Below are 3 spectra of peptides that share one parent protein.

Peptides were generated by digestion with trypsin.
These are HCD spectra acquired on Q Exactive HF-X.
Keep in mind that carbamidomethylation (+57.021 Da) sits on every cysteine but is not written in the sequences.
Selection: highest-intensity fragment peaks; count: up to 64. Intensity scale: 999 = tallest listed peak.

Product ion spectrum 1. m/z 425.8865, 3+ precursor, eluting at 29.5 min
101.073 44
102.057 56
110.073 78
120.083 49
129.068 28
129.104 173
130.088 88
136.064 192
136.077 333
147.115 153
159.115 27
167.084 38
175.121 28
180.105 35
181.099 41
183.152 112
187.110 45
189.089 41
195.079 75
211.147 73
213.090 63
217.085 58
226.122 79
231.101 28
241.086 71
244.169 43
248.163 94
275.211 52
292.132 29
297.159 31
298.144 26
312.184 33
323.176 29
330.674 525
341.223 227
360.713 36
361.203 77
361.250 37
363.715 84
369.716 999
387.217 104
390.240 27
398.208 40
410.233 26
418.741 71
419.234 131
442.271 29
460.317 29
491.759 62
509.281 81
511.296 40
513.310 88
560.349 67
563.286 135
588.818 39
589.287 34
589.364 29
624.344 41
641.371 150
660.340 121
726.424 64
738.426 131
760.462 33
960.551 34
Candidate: EEYQHEVLTK (very strong, 99%)
Fragment ions: 136.08: immonium Y, 129.10: y1-H2O, 147.12: y1, 419.23: y7-NH3(2+), 248.16: y2, 130.09: y1-NH3, 363.72: y6(2+), 509.28: y8(2+), 110.07: immonium H, 418.74: y7-H2O(2+), 241.09: b2-H2O, 726.42: y6, 102.06: a1, 101.07: immonium Q, 361.25: y3, 460.32: y4, 589.36: y5, 231.10: a2

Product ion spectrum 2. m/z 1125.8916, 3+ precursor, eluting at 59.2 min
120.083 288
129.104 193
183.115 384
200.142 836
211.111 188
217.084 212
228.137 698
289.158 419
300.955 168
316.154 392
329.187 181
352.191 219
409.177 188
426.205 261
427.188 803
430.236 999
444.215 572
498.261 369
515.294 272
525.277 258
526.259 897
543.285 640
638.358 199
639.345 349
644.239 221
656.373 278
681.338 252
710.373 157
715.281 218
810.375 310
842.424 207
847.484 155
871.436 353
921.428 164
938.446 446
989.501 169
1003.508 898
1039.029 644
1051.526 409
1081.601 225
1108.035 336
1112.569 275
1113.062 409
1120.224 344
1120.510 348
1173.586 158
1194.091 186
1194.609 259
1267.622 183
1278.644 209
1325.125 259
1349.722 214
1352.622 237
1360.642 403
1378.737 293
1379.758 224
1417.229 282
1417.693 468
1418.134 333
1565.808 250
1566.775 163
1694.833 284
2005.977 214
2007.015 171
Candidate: QVTDVLADM[Oxidation]YFAPTIESEANLLQENHPADK (very strong, 99%)
Fragment ions: 430.24: y4, 1003.51: y18(2+), 526.26: y9(2+), 200.14: a2, 427.19: b4-NH3, 228.14: b2, 1039.03: y19(2+), 543.29: b5, 444.22: b4, 938.45: y8, 1051.53: y9, 1113.06: y20(2+) 13C, 1360.64: y24(2+), 316.15: y3-NH3, 639.35: b6-NH3, 1120.22: precursor-NH3(3+), 810.38: y7, 120.08: immonium F, 1694.83: y15, 656.37: b6, 1112.57: y20(2+), 426.21: b4-H2O, 1325.13: y23(2+), 525.28: b5-H2O, 681.34: y6, 1352.62: b12-H2O, 1349.72: y12, 2005.98: y18, 217.08: int. TD, 1278.64: y11, 842.42: b8, 638.36: b6-H2O, 129.10: y1-H2O, 211.11: b2-NH3, 1194.09: y21(2+), 1267.62: y22(2+), 329.19: b3, 921.43: y8-NH3, 710.37: b7-NH3

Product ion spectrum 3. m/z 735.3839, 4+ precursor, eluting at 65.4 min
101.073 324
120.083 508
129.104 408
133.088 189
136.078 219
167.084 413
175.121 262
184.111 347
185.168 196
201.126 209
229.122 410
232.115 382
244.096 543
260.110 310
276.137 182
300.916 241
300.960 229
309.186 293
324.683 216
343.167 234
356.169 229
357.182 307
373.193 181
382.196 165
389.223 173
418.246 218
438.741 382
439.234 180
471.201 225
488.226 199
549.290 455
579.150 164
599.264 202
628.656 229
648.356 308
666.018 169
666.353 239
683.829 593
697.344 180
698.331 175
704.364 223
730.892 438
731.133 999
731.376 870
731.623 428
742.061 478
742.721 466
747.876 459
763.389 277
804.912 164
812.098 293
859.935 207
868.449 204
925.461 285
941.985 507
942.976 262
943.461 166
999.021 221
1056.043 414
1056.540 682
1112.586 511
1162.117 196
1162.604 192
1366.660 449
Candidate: QMLDQVLDIFQIKPDYDLDVMKDR (very strong, 99%)
Fragment ions: 731.13: precursor-NH3(4+), 1056.54: b9, 683.83: y11(2+), 244.10: int. DQ, 1112.59: y18(2+), 120.08: immonium F, 941.99: y15(2+), 742.06: y18(3+), 747.88: y12(2+), 549.29: y4, 1366.66: y11, 1056.04: y17(2+), 229.12: int. LD, 438.74: y7(2+), 232.12: a2, 101.07: a1, 260.11: b2, 648.36: y5, 357.18: int. LDQ, 925.46: b8-H2O, 763.39: y6, 175.12: y1, 666.35: y16(3+) 13C, 343.17: int. DQV, 356.17: b3-NH3, 471.20: b4-NH3, 704.36: y17(3+), 136.08: immonium Y, 418.25: y3, 324.68: y5(2+), 201.13: int. LD-CO, 859.94: y14-NH3(2+), 868.45: y14(2+), 599.26: b5-NH3, 488.23: b4, 1162.12: y19(2+), 276.14: int. FQ, 373.19: b3, 697.34: b6-H2O, 698.33: b6-NH3, 389.22: int. IFQ, 666.02: y16(3+), 943.46: b8, 382.20: y6(2+)

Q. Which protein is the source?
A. UDP-N-acetylglucosamine 2-epimerase (non-hydrolyzing) (wecB, A0AAW9K2E1, Carnobacterium maltaromaticum).

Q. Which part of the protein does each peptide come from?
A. QMLDQVLDIFQIKPDYDLDVMKDR (45-68), QVTDVLADMYFAPTIESEANLLQENHPADK (140-169), EEYQHEVLTK (187-196).

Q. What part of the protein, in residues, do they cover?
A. The sequence coverage is 64 of 382 residues, equal to 17%.